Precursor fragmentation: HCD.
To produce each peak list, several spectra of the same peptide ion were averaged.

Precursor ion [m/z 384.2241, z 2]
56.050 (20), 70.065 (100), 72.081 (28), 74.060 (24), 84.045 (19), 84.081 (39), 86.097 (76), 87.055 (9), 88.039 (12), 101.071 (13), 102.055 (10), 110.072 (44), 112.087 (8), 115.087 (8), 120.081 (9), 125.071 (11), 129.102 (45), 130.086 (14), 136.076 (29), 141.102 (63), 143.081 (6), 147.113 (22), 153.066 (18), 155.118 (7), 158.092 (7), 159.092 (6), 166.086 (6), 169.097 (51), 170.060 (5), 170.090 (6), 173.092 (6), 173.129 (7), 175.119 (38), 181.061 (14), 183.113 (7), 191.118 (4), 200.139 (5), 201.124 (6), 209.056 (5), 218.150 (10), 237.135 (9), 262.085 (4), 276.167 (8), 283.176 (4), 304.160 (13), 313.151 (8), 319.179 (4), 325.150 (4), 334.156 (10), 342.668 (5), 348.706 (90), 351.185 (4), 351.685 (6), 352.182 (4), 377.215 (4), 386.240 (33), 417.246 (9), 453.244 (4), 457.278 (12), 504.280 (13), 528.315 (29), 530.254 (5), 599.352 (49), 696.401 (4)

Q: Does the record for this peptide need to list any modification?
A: No, none.

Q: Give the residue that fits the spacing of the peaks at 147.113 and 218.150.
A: Measured gap 71.037 versus residue mass 71.037: a match to alanine (A).

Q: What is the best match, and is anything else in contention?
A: APAAAAPAK (confidence 0.99)

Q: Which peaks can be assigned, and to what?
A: 70.065 is P immonium; 84.081 is K-17 immonium; 115.087 is int. AA-28; 129.102 is y1-18; 130.086 is y1-17; 141.102 is a2; 143.081 is int. AA; 147.113 is y1; 169.097 is b2; 200.139 is y2-18; 201.124 is y2-17; 218.150 is y2; 348.706 is y8^2; 386.240 is y4; 453.244 is b6; 457.278 is y5; 528.315 is y6; 599.352 is y7; 696.401 is y8

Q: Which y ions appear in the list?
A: y1, y2, y4, y5, y6, y7 and y8.

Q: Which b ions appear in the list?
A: b2 and b6.

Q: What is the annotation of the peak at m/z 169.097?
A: At m/z 169.097 the ion is b2, which denotes the first 2 residues (AP), charge 1+.

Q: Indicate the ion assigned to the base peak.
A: m/z 70.065 is assigned as P immonium, that is, the immonium ion of proline.